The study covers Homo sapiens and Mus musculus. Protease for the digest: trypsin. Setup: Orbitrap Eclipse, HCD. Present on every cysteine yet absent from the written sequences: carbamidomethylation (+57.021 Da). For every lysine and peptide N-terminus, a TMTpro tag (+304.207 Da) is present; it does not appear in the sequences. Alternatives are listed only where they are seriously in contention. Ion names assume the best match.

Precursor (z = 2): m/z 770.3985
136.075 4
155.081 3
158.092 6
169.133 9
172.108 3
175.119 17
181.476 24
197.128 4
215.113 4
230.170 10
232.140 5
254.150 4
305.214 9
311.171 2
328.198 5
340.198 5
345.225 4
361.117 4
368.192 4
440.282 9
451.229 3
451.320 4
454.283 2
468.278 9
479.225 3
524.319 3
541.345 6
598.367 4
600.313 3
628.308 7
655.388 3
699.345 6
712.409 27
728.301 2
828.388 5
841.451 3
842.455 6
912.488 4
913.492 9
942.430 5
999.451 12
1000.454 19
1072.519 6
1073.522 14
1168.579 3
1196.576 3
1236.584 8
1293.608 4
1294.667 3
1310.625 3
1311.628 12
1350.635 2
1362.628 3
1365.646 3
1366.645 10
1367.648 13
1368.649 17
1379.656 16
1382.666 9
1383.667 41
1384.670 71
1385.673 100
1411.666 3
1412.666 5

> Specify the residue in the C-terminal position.
Arginine, symbol R.

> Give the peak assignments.
m/z 136.075: Y immonium
m/z 158.092: y(1)-NH3
m/z 175.119: y(1)
m/z 215.113: y(2)-NH3
m/z 232.140: y(2)
m/z 254.150: internal GPV
m/z 305.214: intact tag
m/z 311.171: internal GGPV
m/z 328.198: y(7) 2+
m/z 345.225: y(3)
m/z 361.117: internal CAE
m/z 440.282: a(1)
m/z 468.278: b(1)
m/z 524.319: y(5)-NH3
m/z 541.345: y(5)
m/z 598.367: y(6)
m/z 600.313: a(2)
m/z 628.308: b(2)
m/z 655.388: y(7)
m/z 699.345: b(3)
m/z 712.409: y(8)
m/z 828.388: b(4)
m/z 841.451: y(9)
m/z 912.488: y(10)
m/z 942.430: b(6)
m/z 999.451: b(7)
m/z 1072.519: y(11)

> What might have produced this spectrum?
YCAEGGGPVLGR - 0.99

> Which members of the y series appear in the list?
y1, y2, y3, y5, y6, y7, y8, y9, y10 and y11.